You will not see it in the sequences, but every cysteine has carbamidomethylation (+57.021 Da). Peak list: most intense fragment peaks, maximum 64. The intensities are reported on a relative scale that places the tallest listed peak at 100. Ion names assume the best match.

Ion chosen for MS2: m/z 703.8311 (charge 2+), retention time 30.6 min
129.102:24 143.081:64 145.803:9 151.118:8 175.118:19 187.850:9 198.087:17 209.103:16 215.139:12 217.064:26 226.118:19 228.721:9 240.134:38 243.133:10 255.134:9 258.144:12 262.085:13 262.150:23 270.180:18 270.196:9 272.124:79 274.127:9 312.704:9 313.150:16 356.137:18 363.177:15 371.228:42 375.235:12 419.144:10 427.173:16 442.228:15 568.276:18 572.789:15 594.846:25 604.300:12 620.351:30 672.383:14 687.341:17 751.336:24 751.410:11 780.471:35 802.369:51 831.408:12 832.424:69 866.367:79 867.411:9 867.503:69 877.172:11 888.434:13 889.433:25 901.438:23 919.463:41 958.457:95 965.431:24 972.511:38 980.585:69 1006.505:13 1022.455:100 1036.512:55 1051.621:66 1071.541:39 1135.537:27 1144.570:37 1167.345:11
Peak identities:
143.08,b2
175.12,y1
262.15,y2
270.18,internal LGV
272.12,b3
375.24,y3
442.23,b5
568.28,y10++
604.30,y5
687.34,y6-CH4SO
751.34,y6
802.37,y7-CH4SO
866.37,y7
901.44,y8-CH4SO
958.46,y9-CH4SO
965.43,y8
1022.46,y9
1071.54,y10-CH4SO
1135.54,y10
Peptide: AAELGVDM[Oxidation]NDISR, 0.99
Modified residues: oxidation on M8
Elemental formula: C56H95N17O23S
Theoretical neutral mass: 1405.6507 Da
Precursor mass error: -2.2 ppm
Intensity explained: 41%
Bonds covered: 10 of 12
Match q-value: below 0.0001
Neutral mass: 1405.648 Da
Apparently also in the isolation window: M[Oxidation]AHAISPIANPLR, 2+, precursor 703.88. Ions: b3 356.14, b4 427.17, y7 780.47, y8 867.50, y9 980.59, y10 1051.62

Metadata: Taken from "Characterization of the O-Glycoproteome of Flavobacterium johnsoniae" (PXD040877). The analysed material came from Flavobacterium johnsoniae UW101. Protease for the digest: trypsin. These spectra were measured on Orbitrap Fusion Lumos.